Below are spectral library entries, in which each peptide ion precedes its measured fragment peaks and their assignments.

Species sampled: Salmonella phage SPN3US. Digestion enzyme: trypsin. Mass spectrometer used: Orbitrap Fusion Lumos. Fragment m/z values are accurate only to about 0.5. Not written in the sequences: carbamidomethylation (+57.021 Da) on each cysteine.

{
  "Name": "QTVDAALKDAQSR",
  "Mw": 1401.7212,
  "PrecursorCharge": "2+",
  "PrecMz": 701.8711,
  "ions": [[101.07,140,"a1"],[110.12,256],[120.08,196],[129.09,576],[130.09,230],[136.13,332],[140.16,126],[147.13,217],[169.13,184],[173.11,146],[175.13,574,"y1"],[181.09,129],[184.15,208],[185.10,328],[197.15,145],[198.12,129],[199.13,179],[200.13,188],[201.17,170],[202.18,197,"a2"],[212.18,366,"b2-H2O"],[215.24,274],[216.17,285],[218.16,143],[225.18,154],[226.15,127],[228.09,134],[230.17,301,"b2"],[240.15,134],[242.22,213],[243.08,172],[244.13,199,"y2-H2O"],[245.08,193],[249.18,413],[250.23,215],[258.22,210],[262.23,144,"y2"],[266.20,137],[272.13,211],[284.25,128],[285.10,167],[286.16,160],[294.12,181],[298.16,154],[311.17,251,"b3-H2O"],[312.17,193],[326.16,148],[330.15,156],[344.21,135],[346.22,150],[356.16,140],[361.16,252],[381.12,133],[387.19,147],[396.17,128],[398.17,151],[414.28,132],[423.10,131],[424.01,200],[426.17,326,"b4-H2O"],[427.14,586,"b4-NH3"],[429.29,126],[440.19,144],[441.18,135],[442.19,191],[443.16,181],[444.27,291,"b4"],[461.15,762,"y4"],[480.27,274,"y9(2+)"],[487.22,147,"a5"],[497.24,177,"b5-H2O"],[498.19,277,"b5-NH3"],[526.22,139],[534.30,149],[537.91,148,"y10(2+)"],[555.25,145],[569.27,165,"b6-NH3"],[572.27,131],[576.32,557,"y5"],[587.23,266],[637.90,178,"y12(2+)"],[684.36,406],[685.29,144],[693.05,999,"precursor-H2O(2+)"],[704.32,543,"y6"],[718.28,855],[719.31,760],[747.39,150],[749.44,131],[817.39,523,"y7"],[831.36,302],[832.39,361],[844.42,135],[863.35,218],[888.38,522,"y8"],[916.35,224],[959.45,512,"y9"],[978.40,127],[1074.42,529,"y10"],[1173.55,218,"y11"]]
}
Confidence: near certain

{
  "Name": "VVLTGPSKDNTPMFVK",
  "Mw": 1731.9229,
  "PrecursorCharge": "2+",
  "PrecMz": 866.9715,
  "ions": [[110.09,464],[120.10,325,"immonium F"],[127.13,127],[129.07,546,"y1-H2O"],[130.08,295],[136.02,128],[141.01,111],[147.06,562,"y1"],[155.13,144],[159.07,278],[169.13,167],[171.16,679,"a2"],[175.13,336],[185.20,666],[186.10,124],[187.15,191],[193.11,119],[197.18,155],[199.17,999,"b2"],[200.11,118],[211.18,144],[213.13,324],[215.08,202],[217.16,217],[223.22,421],[226.16,120],[228.14,139,"y2-H2O"],[229.07,278],[230.15,161],[244.13,146],[246.09,498,"y2"],[251.10,410],[254.17,214],[256.09,134],[257.11,134],[268.12,135],[270.07,297],[274.20,217],[282.17,134],[284.20,128,"a3"],[287.20,155],[296.23,151],[300.11,159],[302.20,125],[307.16,173],[312.22,222,"b3"],[313.26,161],[315.18,113],[327.21,118],[330.25,125],[339.17,112],[345.13,161],[348.16,195],[355.25,114],[357.15,111],[359.19,129],[370.21,116],[373.12,217],[376.17,256,"y3-NH3"],[385.18,112],[393.23,463,"y3"],[394.08,121,"y3 isotope"],[410.23,128],[414.14,153],[430.23,115],[445.23,117],[462.08,120],[467.25,120],[468.31,111],[475.44,226],[494.20,136],[499.21,278],[500.25,142],[524.32,137,"y4"],[540.17,115],[558.38,259],[568.21,195],[572.22,143],[590.25,424],[591.25,451],[592.34,174],[596.40,145],[607.35,121],[621.32,447,"y5"],[626.79,123],[643.13,135],[669.23,170],[691.15,159],[693.33,153],[711.22,125],[722.25,172,"y6"],[767.97,136],[835.03,114],[836.42,203,"y7"],[838.97,116],[849.36,279],[898.34,198],[951.31,205],[1058.42,128],[1059.45,153]]
}
Confidence: near certain

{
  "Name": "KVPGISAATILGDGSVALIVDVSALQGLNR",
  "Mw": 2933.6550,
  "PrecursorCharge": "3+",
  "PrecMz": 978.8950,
  "ions": [[120.13,162],[129.09,568],[136.05,362],[147.09,182],[168.95,186],[175.07,290,"y1"],[183.19,175],[185.16,225],[187.03,250],[199.20,234],[200.17,161],[213.16,224],[215.17,233],[227.17,217],[228.28,347],[240.21,167],[241.13,269],[242.19,225],[243.14,204],[254.17,164],[258.18,164],[268.11,311],[272.21,226],[284.17,171],[286.17,182],[289.22,300,"y2"],[312.11,274],[313.21,193],[328.08,227],[340.15,215],[341.22,177],[353.23,165],[356.18,171],[382.26,160,"b4"],[402.22,165,"y3"],[423.13,334],[424.23,160],[426.29,287],[427.30,298],[428.13,178],[441.27,197],[442.20,184],[459.22,661,"y4"],[460.31,312],[469.13,179],[470.17,234],[486.37,180],[494.30,312],[495.29,360,"b5"],[496.39,191],[501.41,168],[512.22,220],[587.30,322,"y5"],[588.23,242],[611.21,182],[612.44,195,"b13(2+)"],[643.30,163],[647.79,187],[657.18,177],[670.54,223],[675.63,448],[683.40,167],[684.63,179,"b15(2+)"],[685.50,176],[700.33,492,"y6"],[701.38,400],[704.54,159],[711.36,219],[712.43,225],[724.60,266],[725.53,277],[734.26,308,"b16(2+)"],[760.87,350],[761.95,184],[769.41,350,"b17(2+)"],[770.22,210],[771.38,430,"y7"],[772.34,405],[807.44,181,"b9-H2O"],[817.30,315],[824.51,199],[825.53,370,"b9"],[826.46,356],[858.42,999,"y8"],[859.40,577,"y8 isotope"],[917.38,254],[938.48,285,"b10"],[939.60,179,"b10 isotope"],[941.72,176],[957.43,430,"y9"],[958.54,255,"y9 isotope"],[1051.49,242],[1052.65,185],[1072.45,772,"y10"],[1073.45,694],[1171.54,630,"y11"],[1172.49,677],[1173.51,228],[1284.65,178,"y12"],[1285.65,161,"y12 isotope"]]
}
Confidence: near certain

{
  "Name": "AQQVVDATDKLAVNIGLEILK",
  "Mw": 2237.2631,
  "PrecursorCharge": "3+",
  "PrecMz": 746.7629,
  "ions": [[101.18,155],[120.15,455],[129.08,376,"y1-H2O"],[130.11,154],[136.07,422],[147.14,243,"y1"],[155.08,130],[159.19,168],[171.14,190],[175.21,215],[183.11,551,"b2-NH3"],[185.16,191],[187.16,260],[199.34,202],[200.14,999,"b2"],[201.19,289],[213.16,132],[214.19,118],[215.15,196],[217.20,123],[228.12,261],[233.23,154],[243.15,185,"y2-NH3"],[244.17,239],[257.06,120],[260.20,251,"y2"],[261.20,295],[268.17,124],[274.11,137],[284.16,188],[285.13,153],[299.20,119],[300.14,216,"a3"],[311.25,173],[314.16,121],[327.19,120],[328.11,551,"b3"],[329.16,135],[339.28,132],[345.19,174],[356.22,130,"y3-NH3"],[360.19,226],[373.29,244,"y3"],[375.27,116],[382.15,130],[385.19,145],[399.17,139,"a4"],[403.13,145],[410.25,130],[413.22,186],[427.21,251,"b4"],[442.23,117],[459.24,127],[460.31,114],[468.23,117],[498.29,133,"a5"],[502.20,169],[513.23,118],[515.27,186],[526.25,180,"b5"],[527.24,158],[587.26,166],[600.22,129],[615.36,136,"y5"],[643.34,184],[644.28,181],[645.27,269],[656.33,134],[663.22,195],[672.37,450,"y6"],[673.34,164,"y6 isotope"],[683.27,178],[712.23,134],[729.32,183],[730.28,118],[758.37,134],[762.29,184],[763.37,135],[785.42,160,"y7 or a8"],[799.52,186,"y15(2+)"],[814.35,136],[843.43,119],[857.38,264],[871.42,135],[875.37,147],[880.25,298],[899.45,281,"y8"],[900.39,188,"y8 isotope"],[906.77,594,"y17(2+)"],[936.64,146],[956.34,379,"y18(2+)"],[971.45,130],[974.34,148],[998.49,182],[999.51,123],[1012.03,225],[1020.41,331,"y19(2+)"],[1069.56,309,"y10"],[1070.53,190,"y10 isotope"],[1182.69,132,"y11"]]
}
Confidence: near certain